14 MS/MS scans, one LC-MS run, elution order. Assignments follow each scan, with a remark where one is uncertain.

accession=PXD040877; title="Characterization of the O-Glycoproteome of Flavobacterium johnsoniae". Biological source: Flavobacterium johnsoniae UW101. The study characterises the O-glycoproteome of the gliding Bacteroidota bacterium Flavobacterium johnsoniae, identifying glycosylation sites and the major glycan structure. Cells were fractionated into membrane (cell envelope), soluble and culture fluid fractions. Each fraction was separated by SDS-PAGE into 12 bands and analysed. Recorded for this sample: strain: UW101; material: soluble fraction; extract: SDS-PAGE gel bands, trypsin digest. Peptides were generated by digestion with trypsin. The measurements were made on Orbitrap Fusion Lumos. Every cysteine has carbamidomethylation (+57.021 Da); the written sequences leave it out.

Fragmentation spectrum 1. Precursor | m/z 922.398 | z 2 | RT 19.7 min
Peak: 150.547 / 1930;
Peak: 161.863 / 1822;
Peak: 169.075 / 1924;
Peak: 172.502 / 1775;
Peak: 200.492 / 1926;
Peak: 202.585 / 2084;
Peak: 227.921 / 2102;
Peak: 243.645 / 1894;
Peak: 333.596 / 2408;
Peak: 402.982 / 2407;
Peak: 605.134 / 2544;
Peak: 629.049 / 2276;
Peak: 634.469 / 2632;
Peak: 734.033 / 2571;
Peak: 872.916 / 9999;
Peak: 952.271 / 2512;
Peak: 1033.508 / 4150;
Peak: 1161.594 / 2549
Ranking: no peptide assigned

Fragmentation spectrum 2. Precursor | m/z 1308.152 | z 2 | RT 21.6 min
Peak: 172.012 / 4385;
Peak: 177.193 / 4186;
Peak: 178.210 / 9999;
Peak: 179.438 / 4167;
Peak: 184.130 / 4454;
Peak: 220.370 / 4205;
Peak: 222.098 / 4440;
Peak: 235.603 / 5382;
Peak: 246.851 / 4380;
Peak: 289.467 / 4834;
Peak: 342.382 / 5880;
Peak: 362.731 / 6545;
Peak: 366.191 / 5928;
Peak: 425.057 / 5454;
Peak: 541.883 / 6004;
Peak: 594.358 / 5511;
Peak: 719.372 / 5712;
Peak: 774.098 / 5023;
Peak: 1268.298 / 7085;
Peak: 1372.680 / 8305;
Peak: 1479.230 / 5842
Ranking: unidentified

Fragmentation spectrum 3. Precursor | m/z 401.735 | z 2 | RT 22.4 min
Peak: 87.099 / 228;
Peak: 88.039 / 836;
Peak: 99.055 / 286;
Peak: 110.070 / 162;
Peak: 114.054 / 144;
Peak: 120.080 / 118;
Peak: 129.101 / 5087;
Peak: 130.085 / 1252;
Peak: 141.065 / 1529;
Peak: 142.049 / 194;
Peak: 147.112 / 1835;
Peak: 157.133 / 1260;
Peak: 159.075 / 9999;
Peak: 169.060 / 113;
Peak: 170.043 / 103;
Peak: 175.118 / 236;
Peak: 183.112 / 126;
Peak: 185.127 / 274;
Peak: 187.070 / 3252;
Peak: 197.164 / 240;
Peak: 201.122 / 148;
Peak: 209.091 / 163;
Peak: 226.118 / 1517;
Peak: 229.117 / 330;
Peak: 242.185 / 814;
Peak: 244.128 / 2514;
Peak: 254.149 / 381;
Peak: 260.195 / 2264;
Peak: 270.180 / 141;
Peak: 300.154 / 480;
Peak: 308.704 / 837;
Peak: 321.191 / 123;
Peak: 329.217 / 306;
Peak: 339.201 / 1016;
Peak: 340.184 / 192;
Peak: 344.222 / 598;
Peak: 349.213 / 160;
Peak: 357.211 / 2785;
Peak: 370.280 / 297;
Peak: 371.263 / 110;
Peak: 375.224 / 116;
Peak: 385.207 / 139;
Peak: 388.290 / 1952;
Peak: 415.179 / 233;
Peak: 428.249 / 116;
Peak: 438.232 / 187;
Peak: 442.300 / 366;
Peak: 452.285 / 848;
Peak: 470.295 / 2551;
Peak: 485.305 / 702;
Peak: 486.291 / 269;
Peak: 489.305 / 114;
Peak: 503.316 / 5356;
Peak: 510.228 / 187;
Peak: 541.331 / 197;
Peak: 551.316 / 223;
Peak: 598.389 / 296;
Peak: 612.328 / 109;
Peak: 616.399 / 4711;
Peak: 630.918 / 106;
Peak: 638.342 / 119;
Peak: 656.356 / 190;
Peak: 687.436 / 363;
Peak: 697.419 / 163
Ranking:
  DALDKIK [strong, 95%]
Chemical formula: C35H63N9O12
Protein's organism: Flavobacterium johnsoniae
Residues the ladder does not order: none
Marked peaks: 88.04 = a1, 129.10 = y1-H2O, 130.09 = y1-NH3, 147.11 = y1, 157.13 = int(AL-CO), 159.08 = a2, 169.06 = b2-H2O, 185.13 = int(AL), 187.07 = b2, 201.12 = int(LD-CO), 229.12 = int(LD), 242.19 = y2-H2O, 244.13 = int(DK), 260.20 = y2, 300.15 = b3, 308.70 = y5++, 344.22 = y6++, 357.21 = int(LDK), 370.28 = y3-H2O, 371.26 = y3-NH3, 388.29 = y3, 415.18 = b4, 428.25 = int(ALDK), 470.30 = int(LDKI), 485.31 = y4-H2O, 486.29 = y4-NH3, 503.32 = y4, 598.39 = y5-H2O, 616.40 = y5, 638.34 = b6-H2O, 656.36 = b6, 687.44 = y6

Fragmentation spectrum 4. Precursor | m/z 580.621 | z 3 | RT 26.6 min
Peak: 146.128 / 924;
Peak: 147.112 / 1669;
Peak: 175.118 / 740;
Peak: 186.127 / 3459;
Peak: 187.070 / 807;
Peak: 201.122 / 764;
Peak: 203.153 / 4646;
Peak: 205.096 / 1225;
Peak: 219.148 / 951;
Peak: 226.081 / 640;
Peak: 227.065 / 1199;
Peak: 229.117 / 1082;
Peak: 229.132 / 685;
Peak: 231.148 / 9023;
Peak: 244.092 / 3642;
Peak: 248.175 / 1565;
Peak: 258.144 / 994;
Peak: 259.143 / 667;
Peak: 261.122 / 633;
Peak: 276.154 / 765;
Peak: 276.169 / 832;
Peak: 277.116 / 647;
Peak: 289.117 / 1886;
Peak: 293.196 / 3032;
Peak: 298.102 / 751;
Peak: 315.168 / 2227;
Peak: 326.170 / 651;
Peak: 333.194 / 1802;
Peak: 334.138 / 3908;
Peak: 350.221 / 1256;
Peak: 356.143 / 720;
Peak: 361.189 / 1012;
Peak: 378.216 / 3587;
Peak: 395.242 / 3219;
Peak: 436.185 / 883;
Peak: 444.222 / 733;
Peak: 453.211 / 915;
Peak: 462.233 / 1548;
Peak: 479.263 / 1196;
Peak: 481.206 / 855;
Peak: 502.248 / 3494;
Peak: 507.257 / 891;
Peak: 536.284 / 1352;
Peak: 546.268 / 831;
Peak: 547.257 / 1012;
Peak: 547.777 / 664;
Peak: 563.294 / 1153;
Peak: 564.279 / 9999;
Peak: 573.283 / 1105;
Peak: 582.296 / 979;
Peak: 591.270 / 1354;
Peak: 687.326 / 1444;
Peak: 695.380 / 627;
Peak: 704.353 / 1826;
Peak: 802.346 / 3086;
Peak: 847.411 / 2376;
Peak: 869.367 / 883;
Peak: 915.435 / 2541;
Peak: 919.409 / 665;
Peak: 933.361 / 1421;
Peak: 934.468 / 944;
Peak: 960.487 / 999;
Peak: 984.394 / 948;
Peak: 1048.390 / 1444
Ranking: no peptide assigned

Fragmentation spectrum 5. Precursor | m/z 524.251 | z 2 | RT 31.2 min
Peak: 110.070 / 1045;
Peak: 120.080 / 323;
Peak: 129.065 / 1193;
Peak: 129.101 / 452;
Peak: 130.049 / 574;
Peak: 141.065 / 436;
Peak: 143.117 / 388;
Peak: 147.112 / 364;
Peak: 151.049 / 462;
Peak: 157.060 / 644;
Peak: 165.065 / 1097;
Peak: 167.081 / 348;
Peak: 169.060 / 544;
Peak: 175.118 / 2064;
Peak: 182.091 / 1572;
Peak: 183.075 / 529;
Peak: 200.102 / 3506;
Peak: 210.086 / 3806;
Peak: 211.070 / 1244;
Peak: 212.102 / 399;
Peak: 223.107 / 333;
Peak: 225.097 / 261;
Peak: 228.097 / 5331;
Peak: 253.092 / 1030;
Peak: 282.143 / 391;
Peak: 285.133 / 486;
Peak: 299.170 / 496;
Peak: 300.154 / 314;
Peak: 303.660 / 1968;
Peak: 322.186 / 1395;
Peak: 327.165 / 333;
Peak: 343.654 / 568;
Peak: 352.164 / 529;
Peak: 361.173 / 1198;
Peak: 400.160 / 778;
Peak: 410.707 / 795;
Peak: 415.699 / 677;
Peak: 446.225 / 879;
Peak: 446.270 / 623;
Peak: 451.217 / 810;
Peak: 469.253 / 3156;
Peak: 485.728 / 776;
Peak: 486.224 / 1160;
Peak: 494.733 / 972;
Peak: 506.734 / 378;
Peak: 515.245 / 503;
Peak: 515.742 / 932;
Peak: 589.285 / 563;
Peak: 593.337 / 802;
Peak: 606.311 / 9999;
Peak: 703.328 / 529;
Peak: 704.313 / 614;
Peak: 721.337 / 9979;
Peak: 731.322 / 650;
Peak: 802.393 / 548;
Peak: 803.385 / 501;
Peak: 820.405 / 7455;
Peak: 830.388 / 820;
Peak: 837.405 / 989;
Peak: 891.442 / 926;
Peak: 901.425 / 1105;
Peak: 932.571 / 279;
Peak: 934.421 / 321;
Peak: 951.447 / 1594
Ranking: unknown

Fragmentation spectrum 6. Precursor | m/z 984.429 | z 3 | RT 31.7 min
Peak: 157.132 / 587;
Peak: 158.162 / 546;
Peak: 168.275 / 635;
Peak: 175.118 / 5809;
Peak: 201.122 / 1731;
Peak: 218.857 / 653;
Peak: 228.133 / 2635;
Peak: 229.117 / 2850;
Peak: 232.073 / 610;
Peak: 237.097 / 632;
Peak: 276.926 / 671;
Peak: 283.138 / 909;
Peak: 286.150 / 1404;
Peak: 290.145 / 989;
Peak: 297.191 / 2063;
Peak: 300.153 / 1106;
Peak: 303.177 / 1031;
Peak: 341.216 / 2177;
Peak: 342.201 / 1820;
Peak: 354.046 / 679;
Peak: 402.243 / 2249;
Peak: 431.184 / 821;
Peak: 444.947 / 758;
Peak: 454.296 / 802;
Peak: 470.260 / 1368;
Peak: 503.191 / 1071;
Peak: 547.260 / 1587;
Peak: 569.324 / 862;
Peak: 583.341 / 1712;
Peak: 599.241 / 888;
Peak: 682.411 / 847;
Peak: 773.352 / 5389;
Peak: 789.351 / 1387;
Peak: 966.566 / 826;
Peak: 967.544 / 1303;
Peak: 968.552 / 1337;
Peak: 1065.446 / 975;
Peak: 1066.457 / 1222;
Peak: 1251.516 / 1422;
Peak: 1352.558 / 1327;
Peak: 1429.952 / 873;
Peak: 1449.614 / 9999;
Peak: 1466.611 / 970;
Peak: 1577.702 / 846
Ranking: none found

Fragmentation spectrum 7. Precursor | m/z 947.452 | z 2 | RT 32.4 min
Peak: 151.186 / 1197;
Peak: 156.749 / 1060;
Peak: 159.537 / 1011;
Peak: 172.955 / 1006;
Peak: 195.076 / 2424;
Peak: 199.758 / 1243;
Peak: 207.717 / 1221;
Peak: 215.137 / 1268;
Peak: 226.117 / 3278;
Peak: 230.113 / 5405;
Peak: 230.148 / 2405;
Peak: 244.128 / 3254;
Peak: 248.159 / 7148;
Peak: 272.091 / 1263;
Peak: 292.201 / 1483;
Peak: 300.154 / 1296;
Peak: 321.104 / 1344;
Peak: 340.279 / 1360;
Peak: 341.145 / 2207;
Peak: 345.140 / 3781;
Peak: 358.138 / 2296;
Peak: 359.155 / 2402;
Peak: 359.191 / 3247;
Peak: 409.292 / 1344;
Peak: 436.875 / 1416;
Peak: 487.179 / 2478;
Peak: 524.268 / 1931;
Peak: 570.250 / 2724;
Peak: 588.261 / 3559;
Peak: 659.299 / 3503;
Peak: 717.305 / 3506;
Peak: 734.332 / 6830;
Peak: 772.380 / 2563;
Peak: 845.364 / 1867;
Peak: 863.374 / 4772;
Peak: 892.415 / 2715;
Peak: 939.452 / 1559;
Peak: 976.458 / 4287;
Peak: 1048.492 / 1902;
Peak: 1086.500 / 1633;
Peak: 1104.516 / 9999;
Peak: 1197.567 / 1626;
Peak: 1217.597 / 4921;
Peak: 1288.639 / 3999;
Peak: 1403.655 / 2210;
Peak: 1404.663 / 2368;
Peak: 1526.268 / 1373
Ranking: none found

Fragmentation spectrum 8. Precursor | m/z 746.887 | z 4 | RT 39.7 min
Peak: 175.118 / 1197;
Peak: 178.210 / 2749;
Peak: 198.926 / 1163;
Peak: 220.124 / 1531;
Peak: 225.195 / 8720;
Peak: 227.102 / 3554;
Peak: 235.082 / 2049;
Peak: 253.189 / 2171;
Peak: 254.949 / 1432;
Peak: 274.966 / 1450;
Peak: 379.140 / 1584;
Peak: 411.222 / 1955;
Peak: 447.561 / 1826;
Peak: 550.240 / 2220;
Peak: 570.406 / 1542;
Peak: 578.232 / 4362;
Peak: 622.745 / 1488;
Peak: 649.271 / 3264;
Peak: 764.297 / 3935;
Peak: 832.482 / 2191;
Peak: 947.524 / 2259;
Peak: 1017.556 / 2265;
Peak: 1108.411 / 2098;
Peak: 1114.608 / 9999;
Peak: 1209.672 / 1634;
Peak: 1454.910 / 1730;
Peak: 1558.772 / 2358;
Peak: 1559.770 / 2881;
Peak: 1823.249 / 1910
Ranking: unknown

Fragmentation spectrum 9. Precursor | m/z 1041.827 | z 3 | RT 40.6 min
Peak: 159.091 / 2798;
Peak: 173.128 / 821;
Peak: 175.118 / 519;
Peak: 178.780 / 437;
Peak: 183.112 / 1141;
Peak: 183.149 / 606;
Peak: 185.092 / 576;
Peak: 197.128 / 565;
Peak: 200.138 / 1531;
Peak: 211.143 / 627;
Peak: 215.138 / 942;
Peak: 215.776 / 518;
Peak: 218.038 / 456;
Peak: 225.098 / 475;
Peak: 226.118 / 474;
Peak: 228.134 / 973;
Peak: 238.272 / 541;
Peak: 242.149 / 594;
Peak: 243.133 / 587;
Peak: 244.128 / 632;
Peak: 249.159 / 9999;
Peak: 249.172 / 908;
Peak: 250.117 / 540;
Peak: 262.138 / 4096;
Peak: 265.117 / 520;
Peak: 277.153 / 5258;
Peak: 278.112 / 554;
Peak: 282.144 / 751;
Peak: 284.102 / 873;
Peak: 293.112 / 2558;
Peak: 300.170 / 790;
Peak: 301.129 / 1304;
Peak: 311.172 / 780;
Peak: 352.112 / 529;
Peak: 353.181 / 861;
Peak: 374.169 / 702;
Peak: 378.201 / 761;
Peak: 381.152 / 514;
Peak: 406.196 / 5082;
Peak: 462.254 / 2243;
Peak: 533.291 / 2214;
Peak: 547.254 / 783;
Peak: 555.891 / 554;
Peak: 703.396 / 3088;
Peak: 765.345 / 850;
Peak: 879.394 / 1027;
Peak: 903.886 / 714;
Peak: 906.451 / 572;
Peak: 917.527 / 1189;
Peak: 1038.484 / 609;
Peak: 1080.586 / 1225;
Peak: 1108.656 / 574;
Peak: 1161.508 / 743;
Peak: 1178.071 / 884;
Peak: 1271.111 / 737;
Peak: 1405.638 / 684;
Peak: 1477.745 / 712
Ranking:
  LYELWNYTTERNPM[Oxidation]TDYTIGIASIDK [strong, 90%]
Chemical formula: C140H211N33O46S
Protein's organism: Flavobacterium johnsoniae
Residues the ladder does not order: L1-Y2, L4-D16, T18-I19, G20-I21, S23-I24, D25-K26
Marked peaks: 159.09 = immonium W, 197.13 = int(TI-H2O), 215.14 = int(TI), 242.15 = int(GIA), 243.13 = int(EL), 244.13 = y2-H2O, 249.16 = a2, 250.12 = int(NY-CO), 262.14 = y2, 265.12 = int(YT), 277.15 = b2, 278.11 = int(NY), 293.11 = int(YE), 300.17 = int(LW), 301.13 = int(WN), 378.20 = a3, 406.20 = b3, 462.25 = y4, 533.29 = y5, 703.40 = y7, 917.53 = y9, 1080.59 = y10

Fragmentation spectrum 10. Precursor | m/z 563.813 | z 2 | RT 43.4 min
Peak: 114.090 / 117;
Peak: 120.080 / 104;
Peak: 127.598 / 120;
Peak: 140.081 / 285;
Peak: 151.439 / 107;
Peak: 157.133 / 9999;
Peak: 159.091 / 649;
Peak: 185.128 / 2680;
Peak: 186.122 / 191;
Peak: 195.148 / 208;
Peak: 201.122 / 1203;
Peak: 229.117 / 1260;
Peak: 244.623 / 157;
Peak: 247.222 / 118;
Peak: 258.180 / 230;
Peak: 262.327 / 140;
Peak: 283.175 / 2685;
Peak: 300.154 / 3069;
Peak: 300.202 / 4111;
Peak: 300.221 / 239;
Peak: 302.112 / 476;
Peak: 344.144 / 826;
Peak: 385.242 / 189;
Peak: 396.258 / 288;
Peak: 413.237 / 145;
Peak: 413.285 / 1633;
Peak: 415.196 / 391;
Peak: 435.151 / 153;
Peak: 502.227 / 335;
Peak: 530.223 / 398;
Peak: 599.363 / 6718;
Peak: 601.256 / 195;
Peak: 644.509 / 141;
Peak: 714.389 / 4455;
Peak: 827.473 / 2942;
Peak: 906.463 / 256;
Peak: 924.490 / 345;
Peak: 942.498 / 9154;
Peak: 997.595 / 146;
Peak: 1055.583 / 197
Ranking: no confident match

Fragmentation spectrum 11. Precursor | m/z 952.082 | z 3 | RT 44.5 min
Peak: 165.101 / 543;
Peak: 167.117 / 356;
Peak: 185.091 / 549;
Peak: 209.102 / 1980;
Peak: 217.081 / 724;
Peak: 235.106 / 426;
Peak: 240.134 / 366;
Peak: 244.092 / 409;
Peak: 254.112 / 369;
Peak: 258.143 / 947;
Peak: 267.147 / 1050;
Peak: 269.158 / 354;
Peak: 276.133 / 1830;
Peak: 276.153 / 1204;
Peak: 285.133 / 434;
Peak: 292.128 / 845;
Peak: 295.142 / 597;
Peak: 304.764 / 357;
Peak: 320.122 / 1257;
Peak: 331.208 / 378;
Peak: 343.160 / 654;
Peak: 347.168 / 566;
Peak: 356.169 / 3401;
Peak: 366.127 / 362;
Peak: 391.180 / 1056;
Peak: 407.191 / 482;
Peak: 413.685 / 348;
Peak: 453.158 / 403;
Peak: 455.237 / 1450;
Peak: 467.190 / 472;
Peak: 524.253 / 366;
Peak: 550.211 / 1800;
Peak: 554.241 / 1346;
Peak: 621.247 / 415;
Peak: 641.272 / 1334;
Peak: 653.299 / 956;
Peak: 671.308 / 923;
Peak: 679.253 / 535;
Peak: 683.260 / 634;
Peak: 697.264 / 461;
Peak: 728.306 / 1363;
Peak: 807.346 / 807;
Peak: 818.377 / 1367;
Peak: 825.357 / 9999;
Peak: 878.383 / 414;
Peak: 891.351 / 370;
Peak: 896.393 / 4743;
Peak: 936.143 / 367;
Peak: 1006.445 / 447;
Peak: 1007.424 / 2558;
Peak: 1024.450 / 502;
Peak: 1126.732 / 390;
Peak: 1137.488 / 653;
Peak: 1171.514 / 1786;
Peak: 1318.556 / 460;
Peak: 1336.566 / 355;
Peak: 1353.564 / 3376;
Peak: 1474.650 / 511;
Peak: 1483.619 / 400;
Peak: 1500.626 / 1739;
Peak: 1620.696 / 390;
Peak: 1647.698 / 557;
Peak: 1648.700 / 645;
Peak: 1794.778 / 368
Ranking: not identified

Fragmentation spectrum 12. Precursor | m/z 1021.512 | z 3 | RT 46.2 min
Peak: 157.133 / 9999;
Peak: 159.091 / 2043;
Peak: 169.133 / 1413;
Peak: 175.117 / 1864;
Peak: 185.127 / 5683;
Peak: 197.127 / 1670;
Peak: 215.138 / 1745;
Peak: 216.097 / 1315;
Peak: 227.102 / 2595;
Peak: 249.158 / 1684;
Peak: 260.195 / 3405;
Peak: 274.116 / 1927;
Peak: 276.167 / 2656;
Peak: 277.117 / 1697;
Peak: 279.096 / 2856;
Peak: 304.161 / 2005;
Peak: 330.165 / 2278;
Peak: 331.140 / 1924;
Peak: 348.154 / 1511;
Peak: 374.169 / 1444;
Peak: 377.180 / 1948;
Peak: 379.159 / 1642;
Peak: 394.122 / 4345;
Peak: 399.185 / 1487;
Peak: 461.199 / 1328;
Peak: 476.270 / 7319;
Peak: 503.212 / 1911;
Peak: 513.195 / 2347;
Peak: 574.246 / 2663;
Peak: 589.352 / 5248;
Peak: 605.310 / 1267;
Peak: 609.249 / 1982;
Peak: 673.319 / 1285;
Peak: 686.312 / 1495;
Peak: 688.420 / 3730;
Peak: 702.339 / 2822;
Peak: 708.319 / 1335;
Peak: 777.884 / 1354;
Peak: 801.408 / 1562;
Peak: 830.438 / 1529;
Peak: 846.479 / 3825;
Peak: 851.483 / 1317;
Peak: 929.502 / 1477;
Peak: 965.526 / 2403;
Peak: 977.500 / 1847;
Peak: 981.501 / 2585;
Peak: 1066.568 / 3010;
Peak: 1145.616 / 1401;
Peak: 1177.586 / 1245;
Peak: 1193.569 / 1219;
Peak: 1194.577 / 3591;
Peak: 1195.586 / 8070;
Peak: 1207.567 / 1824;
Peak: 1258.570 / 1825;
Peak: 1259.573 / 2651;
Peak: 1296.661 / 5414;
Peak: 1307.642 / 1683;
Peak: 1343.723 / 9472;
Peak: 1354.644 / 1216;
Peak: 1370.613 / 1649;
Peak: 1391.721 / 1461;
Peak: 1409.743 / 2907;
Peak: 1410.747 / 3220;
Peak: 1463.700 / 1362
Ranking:
  ALYDDFKKPEFEAVLTETNYVISELK [strong, 90%]
Chemical formula: C142H216N30O45
Protein's organism: Flavobacterium johnsoniae
Residues the ladder does not order: A1-L2, Y3-K8, P9-V14, T16-E17, S23-E24, L25-K26
Marked peaks: 157.13 = a2, 185.13 = b2, 260.20 = y2, 330.17 = int(ISE), 348.15 = int(FEA), 374.17 = int(PEF), 377.18 = int(NYV), 379.16 = int(TNY), 394.12 = int(YDD), 476.27 = y4, 503.21 = int(PEFE), 574.25 = int(PEFEA), 589.35 = y5, 673.32 = int(PEFEAV), 688.42 = y6, 851.48 = y7, 965.53 = y8, 981.50 = b8, 1066.57 = y9, 1296.66 = y11, 1409.74 = y12, 1410.75 = y12 iso1

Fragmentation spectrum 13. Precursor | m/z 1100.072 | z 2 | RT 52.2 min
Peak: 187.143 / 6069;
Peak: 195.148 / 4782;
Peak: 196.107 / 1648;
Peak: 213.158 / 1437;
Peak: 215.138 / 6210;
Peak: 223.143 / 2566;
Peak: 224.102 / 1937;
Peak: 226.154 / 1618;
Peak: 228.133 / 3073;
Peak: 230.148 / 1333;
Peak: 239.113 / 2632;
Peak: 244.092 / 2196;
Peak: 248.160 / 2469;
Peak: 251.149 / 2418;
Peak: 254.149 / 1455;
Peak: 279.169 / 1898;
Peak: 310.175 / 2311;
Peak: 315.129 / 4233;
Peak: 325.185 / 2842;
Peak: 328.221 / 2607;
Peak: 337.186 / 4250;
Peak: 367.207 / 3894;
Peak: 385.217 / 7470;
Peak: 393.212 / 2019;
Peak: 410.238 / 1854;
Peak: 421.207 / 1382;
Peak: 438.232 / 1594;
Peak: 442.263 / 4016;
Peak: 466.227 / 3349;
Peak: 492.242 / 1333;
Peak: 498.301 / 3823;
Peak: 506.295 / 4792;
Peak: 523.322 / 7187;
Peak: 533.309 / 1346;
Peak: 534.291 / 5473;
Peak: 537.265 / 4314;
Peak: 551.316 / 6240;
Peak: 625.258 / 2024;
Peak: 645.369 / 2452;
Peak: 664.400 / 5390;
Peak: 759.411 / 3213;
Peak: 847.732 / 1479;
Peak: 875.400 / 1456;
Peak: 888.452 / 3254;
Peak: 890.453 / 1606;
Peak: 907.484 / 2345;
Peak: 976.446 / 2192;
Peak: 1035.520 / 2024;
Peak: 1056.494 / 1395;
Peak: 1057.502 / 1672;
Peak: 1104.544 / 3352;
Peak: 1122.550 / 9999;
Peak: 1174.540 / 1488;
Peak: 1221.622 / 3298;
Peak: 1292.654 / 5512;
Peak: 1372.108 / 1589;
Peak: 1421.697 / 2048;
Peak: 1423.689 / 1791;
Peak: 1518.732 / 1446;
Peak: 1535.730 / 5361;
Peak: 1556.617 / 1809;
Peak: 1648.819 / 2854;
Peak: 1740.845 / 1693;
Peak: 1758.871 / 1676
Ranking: unknown

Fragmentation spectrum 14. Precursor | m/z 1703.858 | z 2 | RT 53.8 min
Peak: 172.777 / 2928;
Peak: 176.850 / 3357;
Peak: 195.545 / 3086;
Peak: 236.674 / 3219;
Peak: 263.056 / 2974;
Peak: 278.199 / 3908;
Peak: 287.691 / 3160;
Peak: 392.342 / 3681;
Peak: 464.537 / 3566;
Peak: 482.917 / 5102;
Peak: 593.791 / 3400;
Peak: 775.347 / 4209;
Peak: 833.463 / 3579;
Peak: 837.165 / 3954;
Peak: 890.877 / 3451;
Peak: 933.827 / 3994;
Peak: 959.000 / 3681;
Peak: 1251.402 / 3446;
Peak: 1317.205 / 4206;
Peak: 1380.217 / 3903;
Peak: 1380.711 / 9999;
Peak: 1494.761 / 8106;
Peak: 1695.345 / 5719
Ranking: not identified